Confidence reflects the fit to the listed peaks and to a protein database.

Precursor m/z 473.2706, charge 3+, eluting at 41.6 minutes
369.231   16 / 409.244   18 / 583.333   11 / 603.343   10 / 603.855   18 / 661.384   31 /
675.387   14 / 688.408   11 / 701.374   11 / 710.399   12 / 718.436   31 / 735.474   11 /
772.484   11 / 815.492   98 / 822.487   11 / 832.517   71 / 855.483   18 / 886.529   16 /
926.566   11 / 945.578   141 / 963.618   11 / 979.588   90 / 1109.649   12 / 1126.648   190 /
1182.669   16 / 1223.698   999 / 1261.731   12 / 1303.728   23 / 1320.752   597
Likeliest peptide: PPPFFPPRLPPR
Confidence in the match: 99%
Next best: none
PTMs: none; Monoisotopic mass: 1416.8030 Da; Precursor mass error: -9.2 ppm; Cleavages seen: 7 of 11; Neutral mass: 1416.790 Da; Order not shown by the fragments: P7-L9, P10-R12
Ion assignments:
369.231	y3
735.474	y6
832.517	y7
979.588	y8
1126.648	y9
1223.698	y10
1320.752	y11
718.436	y6-NH3
815.492	y7-NH3
1303.728	y11-NH3

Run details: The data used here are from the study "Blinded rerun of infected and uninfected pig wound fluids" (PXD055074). The specimen is from Sus scrofa domesticus. Experimental condition: material: wound fluid from dressing; time: 24 hours post infection (day 1); extract: endogenous peptides (30 kDa filtrate). The proteins were cleaved with trypsin. Data were collected on timsTOF HT.